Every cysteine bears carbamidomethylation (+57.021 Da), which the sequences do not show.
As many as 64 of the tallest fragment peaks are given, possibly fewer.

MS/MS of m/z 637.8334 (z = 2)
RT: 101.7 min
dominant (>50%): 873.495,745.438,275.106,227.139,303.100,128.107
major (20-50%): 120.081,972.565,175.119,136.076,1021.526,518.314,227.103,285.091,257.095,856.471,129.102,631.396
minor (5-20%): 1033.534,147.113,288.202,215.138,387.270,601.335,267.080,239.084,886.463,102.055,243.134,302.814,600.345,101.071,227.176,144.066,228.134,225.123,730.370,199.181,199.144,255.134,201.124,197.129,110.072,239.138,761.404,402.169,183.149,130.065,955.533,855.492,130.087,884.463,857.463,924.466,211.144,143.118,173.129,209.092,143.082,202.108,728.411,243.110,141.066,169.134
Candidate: (+42.01)-EMVQNLMVLR
How sure: probable, 85%
PTMs: acetylation on the N-terminus
Formula: C54H95N15O16S2
Calculated mass: 1273.6523 Da
Backbone bonds with an ion: 8 of 9
Order not shown by the fragments: E1-M2
Matched peaks: Q immonium = 101.071, E immonium = 102.055, a1 = 144.066, y1 = 175.119, int VQ = 228.134, int QN = 243.110, a2 = 275.106, b2-H2O = 285.091, y2 = 288.202, b2 = 303.100, y3 = 387.270, b3 = 402.169, y4 = 518.314, y5 = 631.396, y6-NH3 = 728.411, y6 = 745.438, y7-NH3 = 856.471, y7 = 873.495, y8-NH3 = 955.533, y8 = 972.565

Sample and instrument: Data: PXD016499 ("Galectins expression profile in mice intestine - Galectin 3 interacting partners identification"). Sample: Mus musculus. Peptides were produced with trypsin as the protease. The fragments were produced by HCD.